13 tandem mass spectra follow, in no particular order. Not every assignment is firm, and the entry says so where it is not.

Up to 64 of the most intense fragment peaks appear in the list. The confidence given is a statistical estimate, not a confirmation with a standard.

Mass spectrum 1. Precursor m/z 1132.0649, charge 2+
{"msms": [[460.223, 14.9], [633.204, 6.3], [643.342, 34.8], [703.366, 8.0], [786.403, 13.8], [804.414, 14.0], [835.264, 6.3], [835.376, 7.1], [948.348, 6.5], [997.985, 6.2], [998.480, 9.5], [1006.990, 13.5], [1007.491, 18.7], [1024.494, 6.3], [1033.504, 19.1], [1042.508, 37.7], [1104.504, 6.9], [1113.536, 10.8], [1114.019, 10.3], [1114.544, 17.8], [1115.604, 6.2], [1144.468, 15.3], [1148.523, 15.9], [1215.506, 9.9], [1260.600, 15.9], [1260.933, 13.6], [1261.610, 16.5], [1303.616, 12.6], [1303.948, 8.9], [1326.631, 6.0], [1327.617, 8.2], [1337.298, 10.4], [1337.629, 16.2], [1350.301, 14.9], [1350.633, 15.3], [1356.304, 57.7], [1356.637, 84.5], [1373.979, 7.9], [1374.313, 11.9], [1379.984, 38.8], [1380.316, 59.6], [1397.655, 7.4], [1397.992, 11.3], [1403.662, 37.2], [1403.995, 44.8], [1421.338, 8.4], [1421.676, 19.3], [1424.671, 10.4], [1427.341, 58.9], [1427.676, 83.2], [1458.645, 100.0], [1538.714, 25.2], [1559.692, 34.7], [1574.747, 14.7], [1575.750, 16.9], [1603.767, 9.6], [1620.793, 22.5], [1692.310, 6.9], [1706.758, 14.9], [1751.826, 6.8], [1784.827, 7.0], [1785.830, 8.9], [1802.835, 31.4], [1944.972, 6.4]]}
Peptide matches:
* VGLIENVNYLNDFEPQVGDK	fairly high, 90%
PTMs: none
Matched intensity: 12%
Bonds covered: 7 of 19
Organism: Staphylococcus aureus
Cleavage: one end was not made by the enzyme
Interpreted peaks: 643.342 y6 | 1538.714 y13 | 1620.793 b14 | 1261.610 y11 | 1148.523 y10 | 1424.671 y12 | 1603.767 b14-NH3 | 1751.826 y15 | 1944.972 b17 | 1115.604 b10

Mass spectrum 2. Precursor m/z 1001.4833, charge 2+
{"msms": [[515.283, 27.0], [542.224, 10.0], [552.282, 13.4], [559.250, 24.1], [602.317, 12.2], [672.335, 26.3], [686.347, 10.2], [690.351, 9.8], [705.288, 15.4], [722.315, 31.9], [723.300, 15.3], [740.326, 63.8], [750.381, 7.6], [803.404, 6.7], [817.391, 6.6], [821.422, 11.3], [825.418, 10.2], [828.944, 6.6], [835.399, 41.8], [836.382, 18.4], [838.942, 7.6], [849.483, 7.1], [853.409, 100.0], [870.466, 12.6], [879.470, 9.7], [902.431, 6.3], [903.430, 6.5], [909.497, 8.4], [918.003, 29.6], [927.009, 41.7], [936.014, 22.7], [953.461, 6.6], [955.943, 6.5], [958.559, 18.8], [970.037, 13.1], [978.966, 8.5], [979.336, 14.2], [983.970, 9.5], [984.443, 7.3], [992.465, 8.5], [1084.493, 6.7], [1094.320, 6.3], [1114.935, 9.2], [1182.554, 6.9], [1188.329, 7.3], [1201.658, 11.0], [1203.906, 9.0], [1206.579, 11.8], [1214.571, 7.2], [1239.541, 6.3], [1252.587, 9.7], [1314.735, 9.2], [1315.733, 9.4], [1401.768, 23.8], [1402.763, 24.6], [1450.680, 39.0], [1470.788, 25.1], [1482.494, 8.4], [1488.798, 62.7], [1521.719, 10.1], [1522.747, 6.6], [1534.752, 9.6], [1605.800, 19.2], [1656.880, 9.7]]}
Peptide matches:
* LGFYAPTAGQEASQLASQY	fairly high, 85%
PTMs: none
Matched intensity: 13%
Bonds covered: 7 of 18
Organism: Staphylococcus aureus
Cleavage: one end was not made by the enzyme
Interpreted peaks: 1450.680 y14 | 1605.800 b16 | 552.282 b5 | 1206.579 b12 | 821.422 b8 | 1521.719 y15 | 1252.587 y12 | 1534.752 b15 | 750.381 b7 | 803.404 b8-H2O

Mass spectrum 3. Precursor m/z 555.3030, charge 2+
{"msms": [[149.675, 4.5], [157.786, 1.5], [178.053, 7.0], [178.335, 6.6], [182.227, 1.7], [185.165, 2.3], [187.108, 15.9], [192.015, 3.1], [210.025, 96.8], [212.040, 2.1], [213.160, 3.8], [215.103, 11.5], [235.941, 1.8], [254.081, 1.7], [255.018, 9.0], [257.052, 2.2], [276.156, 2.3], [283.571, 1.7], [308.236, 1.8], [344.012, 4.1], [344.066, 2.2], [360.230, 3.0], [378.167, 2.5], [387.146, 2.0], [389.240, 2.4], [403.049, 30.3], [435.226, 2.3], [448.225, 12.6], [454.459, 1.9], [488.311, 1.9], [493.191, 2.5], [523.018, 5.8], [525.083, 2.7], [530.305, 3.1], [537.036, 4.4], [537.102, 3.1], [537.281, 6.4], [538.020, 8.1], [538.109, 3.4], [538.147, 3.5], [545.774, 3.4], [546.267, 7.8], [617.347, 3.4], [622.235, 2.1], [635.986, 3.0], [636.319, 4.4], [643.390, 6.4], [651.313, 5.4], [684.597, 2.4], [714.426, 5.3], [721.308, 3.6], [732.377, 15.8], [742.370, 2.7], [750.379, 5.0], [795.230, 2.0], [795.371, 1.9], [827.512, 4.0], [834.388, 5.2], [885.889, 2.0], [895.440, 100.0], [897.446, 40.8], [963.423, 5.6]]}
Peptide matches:
* IVFVNKM[Oxidation]DK	very low, 20%
* VIFVDQNFK	very low, 10%
Interpreted peaks under the best match: 897.446 y7 | 732.377 y6-H2O | 651.313 y5 | 750.379 y6 | 213.160 b2 | 360.230 b3 | 185.165 a2

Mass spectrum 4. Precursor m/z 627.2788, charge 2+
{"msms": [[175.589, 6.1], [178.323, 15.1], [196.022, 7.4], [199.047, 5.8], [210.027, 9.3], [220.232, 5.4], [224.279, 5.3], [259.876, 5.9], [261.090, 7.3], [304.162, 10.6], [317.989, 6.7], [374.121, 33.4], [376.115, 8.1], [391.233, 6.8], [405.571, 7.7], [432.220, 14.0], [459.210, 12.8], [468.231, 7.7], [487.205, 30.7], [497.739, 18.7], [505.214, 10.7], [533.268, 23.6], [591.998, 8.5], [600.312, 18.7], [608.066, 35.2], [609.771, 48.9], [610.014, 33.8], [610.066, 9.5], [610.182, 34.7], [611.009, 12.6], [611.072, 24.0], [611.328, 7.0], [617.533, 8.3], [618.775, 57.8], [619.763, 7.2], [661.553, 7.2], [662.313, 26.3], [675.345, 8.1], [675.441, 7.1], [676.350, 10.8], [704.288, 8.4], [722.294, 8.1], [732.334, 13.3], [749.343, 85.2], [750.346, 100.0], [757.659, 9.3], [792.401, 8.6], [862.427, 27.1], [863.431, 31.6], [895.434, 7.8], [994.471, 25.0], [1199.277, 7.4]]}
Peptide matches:
* EMMLSETQER	high, 99%
PTMs: none
Matched intensity: 28%
Bonds covered: 7 of 9
Organism: Staphylococcus aureus
Cleavage: one end was not made by the enzyme
Interpreted peaks: 749.343 y6 | 374.121 b3-H2O | 487.205 b4-H2O | 862.427 y7 | 662.313 y5 | 533.268 y4 | 432.220 y3 | 505.214 b4 | 304.162 y2 | 261.090 b2

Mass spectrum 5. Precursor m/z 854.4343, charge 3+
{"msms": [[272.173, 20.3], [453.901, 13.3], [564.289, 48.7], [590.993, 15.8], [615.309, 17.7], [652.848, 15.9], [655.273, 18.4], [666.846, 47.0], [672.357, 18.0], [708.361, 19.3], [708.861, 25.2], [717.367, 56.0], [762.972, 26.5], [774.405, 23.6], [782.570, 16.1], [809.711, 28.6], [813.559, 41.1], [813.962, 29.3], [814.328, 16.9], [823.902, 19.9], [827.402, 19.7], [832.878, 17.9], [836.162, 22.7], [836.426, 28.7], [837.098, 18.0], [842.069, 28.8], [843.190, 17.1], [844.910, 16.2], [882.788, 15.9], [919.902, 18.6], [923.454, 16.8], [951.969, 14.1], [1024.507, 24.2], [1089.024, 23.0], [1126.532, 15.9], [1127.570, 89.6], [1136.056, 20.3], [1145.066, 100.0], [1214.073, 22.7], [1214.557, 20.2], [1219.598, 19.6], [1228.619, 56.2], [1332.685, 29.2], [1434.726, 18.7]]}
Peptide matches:
* MFAHITVAQGYITPENATTEIPR as its M+1 isotope	low, 60%
Interpreted peaks: 1145.066 b21^2+ | 1127.570 y10 | 1228.619 y11 | 717.367 b13^2+ | 564.289 y10^2+ | 666.846 b12^2+ | 1332.685 b12 | 836.426 y15-H2O^2+ | 708.861 b13-NH3^2+ | 1136.056 b21-H2O^2+ | 272.173 y2 | 1219.598 b11 | 708.361 b13-H2O^2+

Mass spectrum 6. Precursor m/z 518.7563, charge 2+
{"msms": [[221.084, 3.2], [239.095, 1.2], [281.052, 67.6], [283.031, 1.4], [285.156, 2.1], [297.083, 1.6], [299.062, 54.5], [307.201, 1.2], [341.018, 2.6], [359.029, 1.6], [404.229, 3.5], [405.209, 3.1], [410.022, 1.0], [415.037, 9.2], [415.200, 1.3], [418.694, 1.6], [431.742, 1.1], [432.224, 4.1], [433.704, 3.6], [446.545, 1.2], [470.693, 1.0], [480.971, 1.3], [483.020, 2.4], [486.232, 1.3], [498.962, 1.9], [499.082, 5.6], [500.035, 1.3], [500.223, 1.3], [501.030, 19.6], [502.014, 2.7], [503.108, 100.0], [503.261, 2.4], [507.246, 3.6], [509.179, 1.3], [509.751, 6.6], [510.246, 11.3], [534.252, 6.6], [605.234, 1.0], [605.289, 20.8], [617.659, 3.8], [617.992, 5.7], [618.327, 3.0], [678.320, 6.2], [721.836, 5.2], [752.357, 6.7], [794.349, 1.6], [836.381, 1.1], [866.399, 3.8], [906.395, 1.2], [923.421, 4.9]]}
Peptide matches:
* IGNFAETER	high, 99%
PTMs: none
Matched intensity: 21%
Bonds covered: 6 of 8
Cleavage: one end was not made by the enzyme
Interpreted peaks: 605.289 y5 | 510.246 prec-NH3^2+ | 752.357 y6 | 534.252 y4 | 509.751 prec-H2O^2+ | 923.421 y8 | 432.224 b4 | 866.399 y7 | 433.704 y7^2+ | 404.229 a4 | 405.209 y3 | 503.261 b5 | 285.156 b3 | 486.232 b5-NH3 | 415.200 b4-NH3 | 906.395 y8-NH3

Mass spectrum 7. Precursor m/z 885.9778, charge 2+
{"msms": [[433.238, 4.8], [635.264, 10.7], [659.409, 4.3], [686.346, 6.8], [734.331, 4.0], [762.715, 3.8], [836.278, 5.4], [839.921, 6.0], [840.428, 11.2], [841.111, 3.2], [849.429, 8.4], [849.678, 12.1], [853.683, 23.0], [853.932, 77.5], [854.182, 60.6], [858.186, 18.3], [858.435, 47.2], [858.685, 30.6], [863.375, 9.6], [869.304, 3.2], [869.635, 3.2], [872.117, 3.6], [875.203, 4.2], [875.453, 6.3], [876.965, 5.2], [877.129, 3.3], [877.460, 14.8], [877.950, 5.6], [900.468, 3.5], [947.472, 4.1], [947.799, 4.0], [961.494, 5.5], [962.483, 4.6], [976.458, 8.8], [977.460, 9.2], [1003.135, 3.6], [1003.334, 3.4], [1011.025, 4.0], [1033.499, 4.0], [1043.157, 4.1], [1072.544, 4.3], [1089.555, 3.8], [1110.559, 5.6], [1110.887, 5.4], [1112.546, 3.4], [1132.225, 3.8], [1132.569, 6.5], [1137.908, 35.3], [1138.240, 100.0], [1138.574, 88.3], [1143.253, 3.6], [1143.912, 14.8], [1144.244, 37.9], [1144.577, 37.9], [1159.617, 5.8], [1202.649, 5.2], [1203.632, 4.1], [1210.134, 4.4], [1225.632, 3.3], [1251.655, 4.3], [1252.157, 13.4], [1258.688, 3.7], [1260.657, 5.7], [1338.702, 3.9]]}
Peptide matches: no peptide assigned

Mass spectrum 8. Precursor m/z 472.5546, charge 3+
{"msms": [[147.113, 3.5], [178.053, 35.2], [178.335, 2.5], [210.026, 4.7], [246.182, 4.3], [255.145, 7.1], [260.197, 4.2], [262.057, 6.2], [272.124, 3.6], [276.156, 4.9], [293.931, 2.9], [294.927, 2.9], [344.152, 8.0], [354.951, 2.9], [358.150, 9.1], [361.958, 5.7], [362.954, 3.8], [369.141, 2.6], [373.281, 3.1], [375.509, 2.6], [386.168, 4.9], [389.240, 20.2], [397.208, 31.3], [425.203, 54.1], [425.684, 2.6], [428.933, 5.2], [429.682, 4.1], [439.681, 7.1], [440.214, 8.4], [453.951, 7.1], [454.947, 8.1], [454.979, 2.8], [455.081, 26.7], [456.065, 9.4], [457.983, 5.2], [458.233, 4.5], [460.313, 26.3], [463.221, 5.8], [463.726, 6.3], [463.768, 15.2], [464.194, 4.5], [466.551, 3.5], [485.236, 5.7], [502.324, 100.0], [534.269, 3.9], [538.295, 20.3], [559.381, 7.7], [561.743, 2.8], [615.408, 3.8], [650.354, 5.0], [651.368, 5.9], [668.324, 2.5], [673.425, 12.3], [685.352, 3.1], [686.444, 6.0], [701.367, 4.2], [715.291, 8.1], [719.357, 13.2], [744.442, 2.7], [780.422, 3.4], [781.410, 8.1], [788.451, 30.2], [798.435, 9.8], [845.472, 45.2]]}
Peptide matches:
* GN[Ammonia-loss]GHGTAHYPFFK	very low, 35%
Interpreted peaks: 358.150 b8^2+ | 715.291 b8 | 439.681 b9^2+ | 701.367 y5 | 534.269 y9^2+ | 147.113 y1 | 466.551 prec-H2O^3+ | 561.743 b11^2+

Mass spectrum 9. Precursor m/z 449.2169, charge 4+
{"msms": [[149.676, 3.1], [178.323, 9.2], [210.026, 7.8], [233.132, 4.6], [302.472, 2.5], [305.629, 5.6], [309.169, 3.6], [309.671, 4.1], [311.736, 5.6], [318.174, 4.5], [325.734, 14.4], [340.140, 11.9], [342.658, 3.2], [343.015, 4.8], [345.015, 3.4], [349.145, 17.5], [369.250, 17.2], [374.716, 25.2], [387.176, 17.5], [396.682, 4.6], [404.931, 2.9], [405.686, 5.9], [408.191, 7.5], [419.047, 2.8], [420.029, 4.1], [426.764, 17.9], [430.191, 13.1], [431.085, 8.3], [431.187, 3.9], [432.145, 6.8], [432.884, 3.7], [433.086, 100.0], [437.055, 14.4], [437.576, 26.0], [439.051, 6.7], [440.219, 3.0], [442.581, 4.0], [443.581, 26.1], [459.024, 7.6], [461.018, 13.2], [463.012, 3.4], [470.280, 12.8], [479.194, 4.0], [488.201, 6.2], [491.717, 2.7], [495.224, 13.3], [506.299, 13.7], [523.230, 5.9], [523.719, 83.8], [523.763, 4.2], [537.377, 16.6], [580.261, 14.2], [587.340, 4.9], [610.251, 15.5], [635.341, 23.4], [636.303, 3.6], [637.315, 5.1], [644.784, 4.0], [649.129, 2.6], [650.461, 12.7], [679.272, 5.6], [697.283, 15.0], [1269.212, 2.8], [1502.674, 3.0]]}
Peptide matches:
* HGVHDENEGAIEVKPY	medium, 75%
Interpreted peaks: 523.719 b10^2+ | 374.716 y6^2+ | 635.341 y5 | 387.176 b11^3+ | 580.261 b11^2+ | 506.299 y4 | 430.191 b12^3+ | 488.201 b9^2+ | 318.174 y5^2+ | 479.194 b9-H2O^2+ | 644.784 b12^2+ | 309.169 y5-H2O^2+

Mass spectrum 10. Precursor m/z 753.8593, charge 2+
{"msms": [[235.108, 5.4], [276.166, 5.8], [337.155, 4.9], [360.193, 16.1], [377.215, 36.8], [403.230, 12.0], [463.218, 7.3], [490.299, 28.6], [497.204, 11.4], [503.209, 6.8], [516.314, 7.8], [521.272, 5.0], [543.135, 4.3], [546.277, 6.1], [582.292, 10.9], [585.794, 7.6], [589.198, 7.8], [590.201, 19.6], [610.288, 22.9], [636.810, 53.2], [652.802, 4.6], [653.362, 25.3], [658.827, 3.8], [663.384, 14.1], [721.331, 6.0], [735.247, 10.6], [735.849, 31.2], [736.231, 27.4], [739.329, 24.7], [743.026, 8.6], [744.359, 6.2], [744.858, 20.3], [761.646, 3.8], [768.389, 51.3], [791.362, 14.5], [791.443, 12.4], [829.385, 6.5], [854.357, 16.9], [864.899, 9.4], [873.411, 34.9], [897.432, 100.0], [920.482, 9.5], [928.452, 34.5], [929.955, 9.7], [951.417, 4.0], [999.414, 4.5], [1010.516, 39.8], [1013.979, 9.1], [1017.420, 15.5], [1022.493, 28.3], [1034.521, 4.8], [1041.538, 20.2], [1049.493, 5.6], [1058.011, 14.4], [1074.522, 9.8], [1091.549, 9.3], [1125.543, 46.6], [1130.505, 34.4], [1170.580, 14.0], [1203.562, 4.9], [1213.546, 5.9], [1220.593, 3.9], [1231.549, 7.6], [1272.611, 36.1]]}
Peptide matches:
* YAFDLEDYITTR	high, 99%
PTMs: none
Matched intensity: 56%
Bonds covered: 9 of 11
Cleavage: one end was not made by the enzyme
Interpreted peaks: 897.432 y7 | 636.810 y10^2+ | 768.389 y6 | 1125.543 y9 | 1010.516 y8 | 377.215 y3 | 1272.611 y10 | 1130.505 b9 | 490.299 y4 | 653.362 y5 | 739.329 b6 | 610.288 b5 | 744.858 prec-H2O^2+ | 854.357 b7 | 1017.420 b8 | 497.204 b4 | 582.292 a5 | 1231.549 b10 | 1213.546 b10-H2O | 276.166 y2 | 235.108 b2 | 1203.562 a10 | 999.414 b8-H2O

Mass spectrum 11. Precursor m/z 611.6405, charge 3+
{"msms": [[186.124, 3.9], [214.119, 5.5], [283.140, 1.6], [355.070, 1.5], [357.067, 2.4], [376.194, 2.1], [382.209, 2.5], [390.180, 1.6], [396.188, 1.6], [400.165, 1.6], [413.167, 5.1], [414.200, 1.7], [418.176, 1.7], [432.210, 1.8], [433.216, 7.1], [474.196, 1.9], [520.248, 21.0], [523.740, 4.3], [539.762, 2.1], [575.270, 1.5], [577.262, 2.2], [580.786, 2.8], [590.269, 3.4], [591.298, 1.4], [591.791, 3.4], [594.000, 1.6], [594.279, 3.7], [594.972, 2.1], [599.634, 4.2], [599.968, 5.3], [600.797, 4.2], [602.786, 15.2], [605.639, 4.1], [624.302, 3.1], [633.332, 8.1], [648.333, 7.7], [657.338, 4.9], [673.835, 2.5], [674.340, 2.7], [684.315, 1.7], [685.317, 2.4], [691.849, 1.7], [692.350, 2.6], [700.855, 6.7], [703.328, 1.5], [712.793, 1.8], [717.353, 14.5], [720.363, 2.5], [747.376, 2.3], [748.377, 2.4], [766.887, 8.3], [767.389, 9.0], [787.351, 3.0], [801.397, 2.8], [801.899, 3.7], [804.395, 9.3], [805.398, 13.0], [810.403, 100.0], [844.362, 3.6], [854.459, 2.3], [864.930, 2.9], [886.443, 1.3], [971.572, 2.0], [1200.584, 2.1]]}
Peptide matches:
* NVSVSVSTSHTTISGGGSR	high, 99%
PTMs: none
Matched intensity: 67%
Bonds covered: 10 of 18
Organism: Homo sapiens
Cleavage: one end was not made by the enzyme
Interpreted peaks: 810.403 y17^2+ | 520.248 y6 | 717.353 y15^2+ | 767.389 y16^2+ 13C | 766.887 y16^2+ | 633.332 y7 | 648.333 b13-H2O^2+ | 433.216 y5 | 700.855 b14^2+ | 214.119 b2 | 657.338 b13^2+ | 600.797 b12^2+ | 605.639 prec-H2O^3+ | 186.124 a2 | 801.899 y17-H2O^2+ 13C | 591.791 b12-H2O^2+ | 624.302 y13^2+ | 580.786 y12^2+ | 801.397 y17-H2O^2+ | 674.340 y14^2+ 13C | 692.350 b14-H2O^2+ 13C | 673.835 y14^2+ | 382.209 b4-H2O | 720.363 b15-H2O^2+ | 376.194 y4 | 1200.584 b12 | 691.849 b14-H2O^2+ | 283.140 b3-H2O

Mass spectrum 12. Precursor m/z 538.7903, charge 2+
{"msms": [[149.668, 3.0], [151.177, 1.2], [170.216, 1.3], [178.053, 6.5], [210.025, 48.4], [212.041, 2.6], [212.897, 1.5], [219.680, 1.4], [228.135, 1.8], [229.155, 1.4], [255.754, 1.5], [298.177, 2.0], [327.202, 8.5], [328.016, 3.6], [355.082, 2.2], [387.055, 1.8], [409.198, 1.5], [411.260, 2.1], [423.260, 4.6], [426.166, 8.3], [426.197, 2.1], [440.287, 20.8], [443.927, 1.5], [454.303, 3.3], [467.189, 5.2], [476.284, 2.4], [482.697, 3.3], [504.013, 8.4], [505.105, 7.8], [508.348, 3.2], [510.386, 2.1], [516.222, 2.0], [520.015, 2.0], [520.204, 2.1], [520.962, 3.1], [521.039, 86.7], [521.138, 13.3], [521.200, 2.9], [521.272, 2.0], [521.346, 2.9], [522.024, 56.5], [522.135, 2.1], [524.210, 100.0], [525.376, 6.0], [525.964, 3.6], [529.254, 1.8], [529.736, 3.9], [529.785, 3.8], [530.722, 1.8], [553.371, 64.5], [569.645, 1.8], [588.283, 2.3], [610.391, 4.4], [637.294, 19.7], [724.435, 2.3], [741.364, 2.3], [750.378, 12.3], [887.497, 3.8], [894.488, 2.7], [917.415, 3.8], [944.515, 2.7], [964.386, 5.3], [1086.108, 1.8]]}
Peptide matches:
* NLVLLGGGYGN	high, 99%
PTMs: none
Matched intensity: 44%
Bonds covered: 8 of 10
Cleavage: one end was not made by the enzyme
Interpreted peaks: 524.210 y6 | 553.371 b5 | 440.287 b4 | 637.294 y7 | 750.378 y8 | 327.202 b3 | 525.376 a5 | 467.189 y5 | 423.260 b4-NH3 | 610.391 b6 | 887.497 b9 | 529.785 prec-H2O^2+ | 944.515 b10 | 724.435 b8 | 228.135 b2

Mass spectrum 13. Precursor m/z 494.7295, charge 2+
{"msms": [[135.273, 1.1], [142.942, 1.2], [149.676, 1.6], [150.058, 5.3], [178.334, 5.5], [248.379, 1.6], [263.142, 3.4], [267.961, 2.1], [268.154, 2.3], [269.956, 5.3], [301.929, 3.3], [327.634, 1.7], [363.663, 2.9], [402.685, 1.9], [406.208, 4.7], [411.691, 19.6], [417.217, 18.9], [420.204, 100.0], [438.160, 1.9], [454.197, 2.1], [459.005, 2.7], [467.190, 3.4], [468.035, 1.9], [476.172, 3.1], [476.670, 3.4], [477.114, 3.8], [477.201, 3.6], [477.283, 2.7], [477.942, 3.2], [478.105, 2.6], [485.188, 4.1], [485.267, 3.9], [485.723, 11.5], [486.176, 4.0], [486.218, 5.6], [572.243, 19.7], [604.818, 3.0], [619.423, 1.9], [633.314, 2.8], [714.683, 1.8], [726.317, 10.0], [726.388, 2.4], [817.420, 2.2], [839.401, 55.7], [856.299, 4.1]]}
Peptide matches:
* GREDNPGIM	low, 45%
Interpreted peaks: 420.204 b8^2+ | 839.401 b8 | 572.243 b5 | 411.691 b8-NH3^2+ | 417.217 y4 | 485.723 prec-H2O^2+ | 726.317 b7 | 486.218 prec-NH3^2+ | 150.058 y1 | 263.142 y2 | 363.663 b7^2+

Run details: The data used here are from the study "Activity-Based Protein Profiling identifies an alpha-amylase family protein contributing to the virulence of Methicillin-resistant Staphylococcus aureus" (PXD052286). Sample species: Staphylococcus aureus. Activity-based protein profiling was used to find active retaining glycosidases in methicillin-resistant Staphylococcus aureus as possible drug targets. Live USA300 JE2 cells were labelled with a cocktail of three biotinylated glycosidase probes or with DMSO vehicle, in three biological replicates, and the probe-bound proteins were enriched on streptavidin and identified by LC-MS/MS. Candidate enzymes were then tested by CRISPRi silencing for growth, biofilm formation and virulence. The sample: strain: USA300 JE2; material: cells; medium: tryptic soy agar with 100 mM MgCl2; time: 24 h growth; extract: streptavidin enrichment of probe-labelled proteins. Proteins were subjected to digestion with trypsin. How were the spectra acquired? On LTQ Orbitrap, using CID.